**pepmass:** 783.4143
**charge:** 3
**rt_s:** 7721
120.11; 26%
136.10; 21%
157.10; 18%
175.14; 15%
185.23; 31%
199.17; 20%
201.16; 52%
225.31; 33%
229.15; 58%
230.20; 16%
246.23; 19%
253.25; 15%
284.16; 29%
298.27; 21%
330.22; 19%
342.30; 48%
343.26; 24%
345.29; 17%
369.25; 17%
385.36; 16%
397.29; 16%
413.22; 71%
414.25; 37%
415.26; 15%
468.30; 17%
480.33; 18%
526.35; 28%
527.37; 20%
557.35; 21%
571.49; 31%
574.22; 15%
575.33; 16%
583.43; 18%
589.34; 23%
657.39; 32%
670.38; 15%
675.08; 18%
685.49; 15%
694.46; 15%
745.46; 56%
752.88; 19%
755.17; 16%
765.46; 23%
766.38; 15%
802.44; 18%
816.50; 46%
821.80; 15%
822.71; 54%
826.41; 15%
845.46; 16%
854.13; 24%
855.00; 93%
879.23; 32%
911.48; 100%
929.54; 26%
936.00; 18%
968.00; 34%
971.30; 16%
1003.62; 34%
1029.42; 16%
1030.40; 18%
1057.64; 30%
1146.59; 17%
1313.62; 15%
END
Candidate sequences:
#1 VVMM(ox)PLDASSLMGAIAGISELVK: 85%
#2 VVM(ox)MPLDASSLMGAIAGISELVK: 10%
#3 VVMMPLDASSLM(ox)GAIAGISELVK: 5%
Modified residues: oxidation on M4
Monoisotopic mass: 2347.2201 Da
Error: +0.4 ppm
Intensity explained: 20%
Backbone bonds with an ion: 10 of 22
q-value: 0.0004
Stretches of unproven order: M4-P5, L6-M12, G17-I18, S19-L21, V22-K23
Marked peaks (top candidate):
* 199.17 = b2
* 246.23 = y2
* 330.22 = b3
* 557.35 = y5-H2O
* 574.22 = b5
* 575.33 = y5
* 670.38 = y6-H2O or b6-NH3
* 675.08 = b13++
* 745.46 = y7
* 802.44 = b7 or b16++
* 816.50 = y8
* 845.46 = a8
* 929.54 = y9
* 1029.42 = b10-H2O
* 1057.64 = y11

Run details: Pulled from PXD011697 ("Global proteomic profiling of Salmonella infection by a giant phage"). Species of origin: Salmonella phage SPN3US. Conditions of this sample: material: cells; medium: M9CA medium with glucose. Digestion was done with trypsin. The data come from Orbitrap Fusion Lumos. Fragment tolerance: 0.5 m/z.